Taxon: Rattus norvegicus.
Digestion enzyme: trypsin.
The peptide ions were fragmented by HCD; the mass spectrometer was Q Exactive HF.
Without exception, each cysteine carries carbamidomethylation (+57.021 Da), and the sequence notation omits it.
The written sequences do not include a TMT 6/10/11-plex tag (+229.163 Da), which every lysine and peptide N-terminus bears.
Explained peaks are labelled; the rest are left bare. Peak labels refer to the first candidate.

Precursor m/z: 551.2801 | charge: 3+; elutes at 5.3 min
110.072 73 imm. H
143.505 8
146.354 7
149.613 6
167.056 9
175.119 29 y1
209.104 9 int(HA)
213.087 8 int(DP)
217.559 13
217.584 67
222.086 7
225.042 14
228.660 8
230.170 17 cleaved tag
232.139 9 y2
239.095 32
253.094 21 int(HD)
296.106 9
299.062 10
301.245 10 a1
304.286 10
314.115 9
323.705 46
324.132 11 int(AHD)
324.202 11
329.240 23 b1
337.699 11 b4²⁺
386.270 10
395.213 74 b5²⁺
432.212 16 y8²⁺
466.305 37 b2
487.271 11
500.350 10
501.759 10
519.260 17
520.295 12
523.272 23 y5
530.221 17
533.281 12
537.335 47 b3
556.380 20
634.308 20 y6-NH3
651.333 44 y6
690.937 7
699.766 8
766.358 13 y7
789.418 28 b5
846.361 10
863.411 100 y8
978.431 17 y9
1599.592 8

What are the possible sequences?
{"VHAHDPDQGPHGR": "very high"}

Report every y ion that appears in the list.
y1, y2, y5, y6, y7, y8 and y9.

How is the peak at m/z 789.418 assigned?
The peak at m/z 789.418 is b5: the first 5 residues (VHAHD), charge 1+.

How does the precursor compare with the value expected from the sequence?
The deviation from the calculated m/z of 551.2799 is +0.4 ppm.